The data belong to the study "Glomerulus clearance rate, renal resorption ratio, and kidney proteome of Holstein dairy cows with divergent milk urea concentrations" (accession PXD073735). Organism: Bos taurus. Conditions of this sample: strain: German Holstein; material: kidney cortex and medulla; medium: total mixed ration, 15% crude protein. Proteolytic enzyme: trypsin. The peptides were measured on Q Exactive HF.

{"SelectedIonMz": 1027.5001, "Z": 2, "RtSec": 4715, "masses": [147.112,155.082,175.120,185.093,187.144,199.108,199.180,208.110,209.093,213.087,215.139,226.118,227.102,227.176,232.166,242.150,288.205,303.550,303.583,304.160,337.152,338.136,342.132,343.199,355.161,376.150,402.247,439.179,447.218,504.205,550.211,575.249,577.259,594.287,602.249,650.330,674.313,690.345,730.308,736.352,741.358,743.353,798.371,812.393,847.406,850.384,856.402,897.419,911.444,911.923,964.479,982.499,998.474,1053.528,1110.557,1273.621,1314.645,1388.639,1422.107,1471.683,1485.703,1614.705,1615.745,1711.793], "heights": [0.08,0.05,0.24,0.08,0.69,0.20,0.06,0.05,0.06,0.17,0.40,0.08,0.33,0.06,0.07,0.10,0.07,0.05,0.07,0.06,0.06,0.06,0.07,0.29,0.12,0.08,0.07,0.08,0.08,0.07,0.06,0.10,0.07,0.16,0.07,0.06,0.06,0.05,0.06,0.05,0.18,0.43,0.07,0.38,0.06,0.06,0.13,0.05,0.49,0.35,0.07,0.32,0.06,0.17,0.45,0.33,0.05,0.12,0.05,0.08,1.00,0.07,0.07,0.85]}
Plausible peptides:
- TLQPEPDYGAAVAFFE[Methyl]ER, probable
- TLQPEPDYGAAVAFFEE[Methyl]R, outside chance
Too few site-determining ions to place the modification firmly.
Modified residues: methylation on E16
Calculated mass: 2052.9793 Da
Mass error: +3.1 ppm
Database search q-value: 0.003
From protein: N-acyl-aliphatic-L-amino acid amidohydrolase (ACY1, F6REA4)
Position in protein: 24-41
Taxon: Bos taurus
Measured neutral mass: 2052.986 Da
Order not fixed by the main ion series: T1-L2, P4-E5, A11-V12
Peaks accounted for for the first candidate: 175.120 -> y1 | 304.160 -> y2 | 447.218 -> y3 | 594.287 -> y4 | 741.358 -> y5 | 812.393 -> y6 | 982.499 -> y8 | 1053.528 -> y9 | 1110.557 -> y10 | 1273.621 -> y11 | 1388.639 -> y12 | 1485.703 -> y13 | 743.353 -> y13^2+ | 1711.793 -> y15 | 856.402 -> y15^2+ | 215.139 -> b2 | 343.199 -> b3 | 577.259 -> y4-NH3 | 964.479 -> y8-H2O | 911.923 -> y16-NH3^2+ | 187.144 -> a2 | 185.093 -> int. PD-CO | 199.108 -> int. PE-CO | 209.093 -> int. PE-H2O | 213.087 -> int. PD | 226.118 -> int. QP | 227.102 -> int. PE | 242.150 -> int. LQ | 337.152 -> int. QPE-H2O | 355.161 -> int. QPE | 376.150 -> int. PDY | 439.179 -> int. PEPD | 504.205 -> int. PDYGA | 575.249 -> int. PDYGAA | 602.249 -> int. PEPDY